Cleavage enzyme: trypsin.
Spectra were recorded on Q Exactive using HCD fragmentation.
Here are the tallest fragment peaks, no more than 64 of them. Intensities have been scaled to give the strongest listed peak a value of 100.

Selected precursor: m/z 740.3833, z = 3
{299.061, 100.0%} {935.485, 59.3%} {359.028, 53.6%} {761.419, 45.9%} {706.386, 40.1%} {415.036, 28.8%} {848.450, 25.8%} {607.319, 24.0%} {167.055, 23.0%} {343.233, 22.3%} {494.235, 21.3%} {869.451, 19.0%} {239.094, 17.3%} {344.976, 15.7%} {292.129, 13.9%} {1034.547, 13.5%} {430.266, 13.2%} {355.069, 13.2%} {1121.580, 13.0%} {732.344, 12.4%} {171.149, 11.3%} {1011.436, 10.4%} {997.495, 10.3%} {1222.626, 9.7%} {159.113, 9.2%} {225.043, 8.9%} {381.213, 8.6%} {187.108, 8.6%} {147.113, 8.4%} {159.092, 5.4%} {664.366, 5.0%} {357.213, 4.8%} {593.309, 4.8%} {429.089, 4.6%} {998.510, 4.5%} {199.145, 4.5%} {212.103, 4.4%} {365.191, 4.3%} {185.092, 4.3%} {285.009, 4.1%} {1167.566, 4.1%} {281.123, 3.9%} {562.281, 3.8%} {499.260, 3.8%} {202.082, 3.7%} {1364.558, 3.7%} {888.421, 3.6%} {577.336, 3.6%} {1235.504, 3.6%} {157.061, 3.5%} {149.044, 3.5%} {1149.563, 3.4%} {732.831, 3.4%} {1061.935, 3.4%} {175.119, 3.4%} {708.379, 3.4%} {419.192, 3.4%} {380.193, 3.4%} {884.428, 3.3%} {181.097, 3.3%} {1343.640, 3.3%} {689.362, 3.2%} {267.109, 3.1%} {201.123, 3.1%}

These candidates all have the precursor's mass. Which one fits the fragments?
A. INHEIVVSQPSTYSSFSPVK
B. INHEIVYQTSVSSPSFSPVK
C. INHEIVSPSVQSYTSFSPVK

Option B. Compare the matched b and y ions: 9 for A, 18 for B and 9 for C.

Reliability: 0.99
Marked peaks:
147.113 → y1
159.113 → SV-CO internal
185.092 → SP internal
187.108 → SV internal
267.109 → HE internal
292.129 → YQ internal
343.233 → y3
365.191 → b3
380.193 → HEI internal
381.213 → y7²⁺
419.192 → SPSF internal
430.266 → y4
494.235 → b4
499.260 → b8²⁺
577.336 → y5
607.319 → b5
664.366 → y6
689.362 → b6-NH3
706.386 → b6
761.419 → y7
848.450 → y8
869.451 → b7
935.485 → y9
1034.547 → y10
1121.580 → y11
1167.566 → b10-H2O
1222.626 → y12